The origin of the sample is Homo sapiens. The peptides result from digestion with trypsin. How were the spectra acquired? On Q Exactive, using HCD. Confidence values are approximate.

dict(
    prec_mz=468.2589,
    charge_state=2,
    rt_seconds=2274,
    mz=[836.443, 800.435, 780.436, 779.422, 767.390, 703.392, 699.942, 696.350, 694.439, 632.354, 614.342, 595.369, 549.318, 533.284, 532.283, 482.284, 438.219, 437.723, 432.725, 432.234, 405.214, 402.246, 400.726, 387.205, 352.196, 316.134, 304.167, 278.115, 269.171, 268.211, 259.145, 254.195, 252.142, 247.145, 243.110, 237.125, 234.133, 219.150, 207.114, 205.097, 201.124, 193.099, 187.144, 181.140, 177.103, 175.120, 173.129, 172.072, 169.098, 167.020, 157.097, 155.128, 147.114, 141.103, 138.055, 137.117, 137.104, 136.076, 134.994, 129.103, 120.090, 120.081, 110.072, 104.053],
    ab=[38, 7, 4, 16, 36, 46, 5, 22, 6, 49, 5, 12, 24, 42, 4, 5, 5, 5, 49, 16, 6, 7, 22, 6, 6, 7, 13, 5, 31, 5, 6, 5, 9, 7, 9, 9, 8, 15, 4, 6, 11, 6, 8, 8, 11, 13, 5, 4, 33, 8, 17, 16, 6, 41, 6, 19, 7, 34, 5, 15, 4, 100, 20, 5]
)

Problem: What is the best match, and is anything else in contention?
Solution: VGFVTYNK[Label:13C(6)15N(2)]
Assignment confidence: very high
Other possibilities: n/a

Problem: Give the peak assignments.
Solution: Imm-F 120.081, a2 129.103, Imm-Y 136.076, y1-H2O 137.117, y1 155.128, b2 157.097, int. VT-CO 173.129, int. GF-CO 177.103, int. VT 201.124, int. GF 205.097, int. FV-CO 219.150, int. FV 247.145, y2-NH3 252.142, y2 269.171, int. YN 278.115, b3 304.167, int. GFVT 405.214, y3 432.234, y4 533.284, y5-H2O 614.342, y5 632.354, y6 779.422, y7 836.443